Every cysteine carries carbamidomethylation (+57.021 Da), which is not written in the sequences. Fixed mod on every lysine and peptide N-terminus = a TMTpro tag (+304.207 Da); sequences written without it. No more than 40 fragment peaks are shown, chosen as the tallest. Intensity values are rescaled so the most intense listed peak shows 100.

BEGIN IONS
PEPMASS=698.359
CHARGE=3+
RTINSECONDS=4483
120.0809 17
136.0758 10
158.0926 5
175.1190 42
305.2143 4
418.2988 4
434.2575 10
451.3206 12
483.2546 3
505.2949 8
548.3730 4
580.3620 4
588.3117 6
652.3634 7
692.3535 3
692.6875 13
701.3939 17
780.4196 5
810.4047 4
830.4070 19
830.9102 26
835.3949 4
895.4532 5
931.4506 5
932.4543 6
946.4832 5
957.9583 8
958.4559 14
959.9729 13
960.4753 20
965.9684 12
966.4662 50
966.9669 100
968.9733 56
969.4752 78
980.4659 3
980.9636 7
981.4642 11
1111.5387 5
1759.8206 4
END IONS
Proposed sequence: EAFQNAYLELGGLGER + a sodium ion in place of a proton (+21.982 Da) (site open) - 0.90
Taxon: Mus musculus
Observed mass: 2092.055 Da
Labelled peaks: 175.1190 y1, 588.3117 y6, 701.3939 y7, 483.2546 y9++, 830.4070 y15++, 434.2575 b1, 505.2949 b2, 652.3634 b3, 780.4196 b4, 158.0926 y1-NH3, 835.3949 y8-NH3, 1111.5387 b7-NH3, 692.3535 parent-H2O+++, 692.6875 parent-NH3+++, 120.0809 Imm-F, 136.0758 Imm-Y, 305.2143 whole tag, 830.9102 y15++ 13C

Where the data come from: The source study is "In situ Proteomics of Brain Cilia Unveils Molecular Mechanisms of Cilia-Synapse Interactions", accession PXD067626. Organism(s): Mus musculus. The sample: extract: streptavidin-enriched biotinylated proteins; fraction: fraction 5. Enzymatic digestion was performed using trypsin. The spectra were recorded with HCD fragmentation.